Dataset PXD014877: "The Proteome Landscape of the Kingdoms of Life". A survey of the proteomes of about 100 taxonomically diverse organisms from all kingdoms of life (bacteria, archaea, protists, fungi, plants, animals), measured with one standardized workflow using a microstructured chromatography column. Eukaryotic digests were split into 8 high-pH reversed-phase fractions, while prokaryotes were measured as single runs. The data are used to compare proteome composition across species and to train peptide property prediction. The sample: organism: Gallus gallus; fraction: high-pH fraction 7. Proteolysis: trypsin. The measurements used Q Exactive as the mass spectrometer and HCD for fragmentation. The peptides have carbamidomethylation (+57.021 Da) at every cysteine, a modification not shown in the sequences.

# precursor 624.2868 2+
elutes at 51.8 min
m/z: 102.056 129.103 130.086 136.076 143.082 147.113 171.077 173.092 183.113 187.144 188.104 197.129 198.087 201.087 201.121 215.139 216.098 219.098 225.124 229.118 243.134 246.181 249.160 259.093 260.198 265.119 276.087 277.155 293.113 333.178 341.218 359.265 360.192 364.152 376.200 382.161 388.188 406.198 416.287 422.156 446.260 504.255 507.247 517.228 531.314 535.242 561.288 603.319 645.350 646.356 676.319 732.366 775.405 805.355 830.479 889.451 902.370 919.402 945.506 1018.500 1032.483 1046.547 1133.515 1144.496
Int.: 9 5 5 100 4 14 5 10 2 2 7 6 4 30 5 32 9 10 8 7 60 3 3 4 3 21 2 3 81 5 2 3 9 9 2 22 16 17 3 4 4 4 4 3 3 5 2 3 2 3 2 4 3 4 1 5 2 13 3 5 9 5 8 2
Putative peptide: NTLNEDDIGEK (prob. 90%)
Calculated mass: 1246.5677 Da; Bonds covered: 9 of 10; Protein: HEAT repeat-containing protein 5B (HEATR5B, E1C8J1); Position in protein: 1683-1693; Protein's organism: Gallus gallus; Measured neutral mass: 1246.559 Da; Residues the ladder does not order: G9-E10
Explained peaks: [(102.056, "immonium E"), (129.103, "y1-H2O"), (130.086, "y1-NH3"), (147.113, "y1"), (188.104, "a2"), (198.087, "b2-H2O"), (216.098, "b2"), (333.178, "y3"), (446.260, "y4"), (561.288, "y5"), (676.319, "y6"), (805.355, "y7"), (902.370, "y8-NH3"), (919.402, "y8"), (1032.483, "y9"), (1133.515, "y10")]